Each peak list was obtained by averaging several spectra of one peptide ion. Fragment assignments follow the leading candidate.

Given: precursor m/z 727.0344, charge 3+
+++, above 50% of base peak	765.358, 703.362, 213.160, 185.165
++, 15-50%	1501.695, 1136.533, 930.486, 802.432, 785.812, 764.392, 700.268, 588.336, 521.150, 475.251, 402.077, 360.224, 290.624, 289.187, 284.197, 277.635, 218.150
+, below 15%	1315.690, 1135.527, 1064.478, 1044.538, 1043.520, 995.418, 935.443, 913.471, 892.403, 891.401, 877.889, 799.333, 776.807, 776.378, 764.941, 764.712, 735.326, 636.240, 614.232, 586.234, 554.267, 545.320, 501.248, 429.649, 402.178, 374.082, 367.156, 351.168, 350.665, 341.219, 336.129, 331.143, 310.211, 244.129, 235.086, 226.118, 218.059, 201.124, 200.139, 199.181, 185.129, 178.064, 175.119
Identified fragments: int(AI) = 185.129, a2 = 185.165, y2-H2O = 200.139, y2-NH3 = 201.124, b2 = 213.160, y2 = 218.150, b3 = 284.197, y3 = 289.187, int(C[Carbamidomethyl]IG) = 331.143, int(VAIG) = 341.219, y4 = 360.224, y5 = 475.251, y6 = 588.336, y7 = 703.362, y8 = 802.432, y9-NH3 = 913.471, y9 = 930.486, y10 = 1044.538, y13 = 1315.690
Ranked matches:
- LVAIGCFC[Carbamidomethyl]IGTNQVDLDAAAK: firm
Mods: carbamidomethylation on C8
Calculated mass: 2178.0813 Da
Matched intensity: 44%
Cleavages seen: 12 of 20
Order taken from the database: L1-V2, I4-C8, I9-T11, A20-K21

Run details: The sample under study is from Escherichia coli. How were the ions fragmented? By HCD.